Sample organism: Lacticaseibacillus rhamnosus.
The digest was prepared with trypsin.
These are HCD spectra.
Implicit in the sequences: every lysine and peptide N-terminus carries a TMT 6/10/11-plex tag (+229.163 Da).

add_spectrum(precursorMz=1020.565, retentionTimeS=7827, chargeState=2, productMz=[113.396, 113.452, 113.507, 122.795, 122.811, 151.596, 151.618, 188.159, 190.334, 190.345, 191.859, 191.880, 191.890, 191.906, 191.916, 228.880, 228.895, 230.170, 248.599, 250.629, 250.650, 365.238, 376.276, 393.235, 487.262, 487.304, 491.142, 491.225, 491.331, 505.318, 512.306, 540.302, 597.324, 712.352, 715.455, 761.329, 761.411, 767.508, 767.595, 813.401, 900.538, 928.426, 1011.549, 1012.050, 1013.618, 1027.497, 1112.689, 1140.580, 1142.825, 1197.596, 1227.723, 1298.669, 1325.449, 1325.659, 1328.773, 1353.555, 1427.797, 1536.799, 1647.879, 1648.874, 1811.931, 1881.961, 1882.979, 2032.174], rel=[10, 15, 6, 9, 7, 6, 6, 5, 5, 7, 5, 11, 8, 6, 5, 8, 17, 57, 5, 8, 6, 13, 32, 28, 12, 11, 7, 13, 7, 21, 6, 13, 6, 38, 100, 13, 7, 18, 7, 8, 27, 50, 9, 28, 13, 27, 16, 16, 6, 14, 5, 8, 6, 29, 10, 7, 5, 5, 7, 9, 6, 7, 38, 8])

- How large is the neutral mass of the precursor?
  2039.115 Da, obtained as 2 × (m/z − 1.00728).

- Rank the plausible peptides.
  YFGDTDVLGQPLEK
Match confidence: 90%
Close rivals: n/a

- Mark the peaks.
  230.170 is intact tag | 365.238 is a1 | 376.276 is y1 | 393.235 is b1 | 487.304 is y2-H2O | 505.318 is y2 | 512.306 is a2 | 540.302 is b2 | 597.324 is b3 | 712.352 is b4 | 715.455 is y4 | 813.401 is b5 | 900.538 is y6 | 928.426 is b6 | 1011.549 is p-H2O(2+) | 1012.050 is p-NH3(2+) | 1013.618 is y7 | 1027.497 is b7 | 1112.689 is y8 | 1140.580 is b8 | 1197.596 is b9 | 1227.723 is y9 | 1325.659 is b10 | 1328.773 is y10 | 1647.879 is y13 | 1648.874 is y13 13C

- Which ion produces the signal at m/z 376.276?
  The ion y1 gives the peak at m/z 376.276; it corresponds to the last residue (K), charge 1+.